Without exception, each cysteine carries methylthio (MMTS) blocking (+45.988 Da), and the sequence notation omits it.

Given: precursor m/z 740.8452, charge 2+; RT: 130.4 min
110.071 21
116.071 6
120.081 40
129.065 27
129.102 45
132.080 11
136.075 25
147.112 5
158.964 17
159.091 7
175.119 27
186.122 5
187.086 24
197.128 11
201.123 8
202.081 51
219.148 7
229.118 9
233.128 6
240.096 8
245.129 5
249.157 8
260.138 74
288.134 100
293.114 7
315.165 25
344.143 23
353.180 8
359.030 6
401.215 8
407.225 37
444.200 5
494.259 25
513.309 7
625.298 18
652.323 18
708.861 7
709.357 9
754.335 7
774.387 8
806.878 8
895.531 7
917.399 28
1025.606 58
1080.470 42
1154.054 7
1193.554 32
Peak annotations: 147.112 y1 +K, 407.225 y3 +PY, 494.259 y4 +S, 625.298 y5 +M, 754.335 y6 +E, 917.399 y7 +Y, 1080.470 y8 +Y, 1193.554 y9 +L, 288.134 b2 +TW, 401.215 b3 +L, 129.102 y1-H2O, 260.138 a2, 293.114 internal-YE, 136.075 immonium Y, 159.091 immonium W
Peptide candidates:
* TWLYYEMSPYK | very strong
Modifications: none
Theoretical neutral mass: 1479.6744 Da
Precursor mass error: +1.0 ppm
Cleavages seen: 8 of 10
Species: Saccharomyces cerevisiae
Neutral mass: 1479.676 Da

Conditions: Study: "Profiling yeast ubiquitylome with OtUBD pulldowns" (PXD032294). Sample from Saccharomyces cerevisiae. Sample conditions: material: whole cell lysate, affinity pulldown eluate; medium: YPD; time: mid-exponential phase. Digestion was done with trypsin. These spectra were measured on Q Exactive.